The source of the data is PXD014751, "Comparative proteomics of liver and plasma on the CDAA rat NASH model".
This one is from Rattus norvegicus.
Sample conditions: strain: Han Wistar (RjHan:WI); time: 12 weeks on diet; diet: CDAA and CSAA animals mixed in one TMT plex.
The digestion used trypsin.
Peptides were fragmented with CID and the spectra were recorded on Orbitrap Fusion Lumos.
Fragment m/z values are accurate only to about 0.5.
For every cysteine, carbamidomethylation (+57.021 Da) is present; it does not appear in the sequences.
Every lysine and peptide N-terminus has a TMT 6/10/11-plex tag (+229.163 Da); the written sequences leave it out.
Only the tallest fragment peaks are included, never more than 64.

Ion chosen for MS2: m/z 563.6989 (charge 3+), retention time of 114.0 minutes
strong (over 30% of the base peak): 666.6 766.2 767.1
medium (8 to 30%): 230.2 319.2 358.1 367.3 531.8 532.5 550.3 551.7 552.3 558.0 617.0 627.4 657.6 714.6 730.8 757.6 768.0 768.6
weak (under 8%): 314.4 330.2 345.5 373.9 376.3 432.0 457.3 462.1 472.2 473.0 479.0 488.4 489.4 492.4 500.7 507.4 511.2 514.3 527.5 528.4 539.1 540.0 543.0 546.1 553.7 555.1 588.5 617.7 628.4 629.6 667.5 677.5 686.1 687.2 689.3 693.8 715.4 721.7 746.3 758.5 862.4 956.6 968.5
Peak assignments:
ion	m/z
a1	330.2
b5^2 or b1	358.1
y2^2	367.3
y1	376.3
b2	457.3
y4^2	488.4
b3	514.3
y5^2	531.8
precursor-H2O^3	558.0
y6^2	588.5
y7^2	617.0
b4	627.4
b4 iso1	628.4
b8^2 or y8-H2O^2	657.6
y8^2	666.6
b5	714.6
b5 iso1	715.4
b7	956.6
Leading candidate: QVGISLEKK
Confidence: very strong
Mods: only the fixed ones
Chemical formula: C68[13C]12H140N15[15N]3O20
Precursor mass error: -3.3 ppm
Matched intensity: 31%
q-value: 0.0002
Protein: Glucokinase regulatory protein (Gckr, Q07071)
Measured neutral mass: 1688.075 Da
Order not shown by the fragments: L6-E7